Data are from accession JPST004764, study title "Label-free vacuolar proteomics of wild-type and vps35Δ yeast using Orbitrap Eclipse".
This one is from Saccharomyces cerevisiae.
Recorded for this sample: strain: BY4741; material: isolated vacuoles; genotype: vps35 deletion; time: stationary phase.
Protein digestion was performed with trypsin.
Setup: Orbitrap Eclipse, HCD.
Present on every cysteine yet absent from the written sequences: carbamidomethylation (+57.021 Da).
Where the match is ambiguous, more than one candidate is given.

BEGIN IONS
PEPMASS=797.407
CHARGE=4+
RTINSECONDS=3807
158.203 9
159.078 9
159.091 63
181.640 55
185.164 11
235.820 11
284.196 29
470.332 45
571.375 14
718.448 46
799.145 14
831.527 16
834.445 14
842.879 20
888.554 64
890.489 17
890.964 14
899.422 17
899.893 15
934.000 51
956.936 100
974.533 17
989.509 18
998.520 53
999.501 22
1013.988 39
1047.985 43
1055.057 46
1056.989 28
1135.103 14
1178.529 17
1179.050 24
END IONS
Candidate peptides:
#1 DALLGDHSNFVRDDELDISWGIFTPLLK 90%
Formula: C145H220N36O45 | Explained intensity: 52% | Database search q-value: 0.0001 | Protein: Glucose-6-phosphate 1-dehydrogenase (ZWF1, P11412) | Organism: Saccharomyces cerevisiae
Assignments: 470.332 [y4], 571.375 [y5], 718.448 [y6], 831.527 [y7], 888.554 [y8], 842.879 [b15²⁺], 899.422 [b16²⁺], 956.936 [b17²⁺], 1056.989 [b19²⁺], 1047.985 [b19-H2O²⁺], 159.078 [a2], 284.196 [internal LLG], 159.091 [immonium W]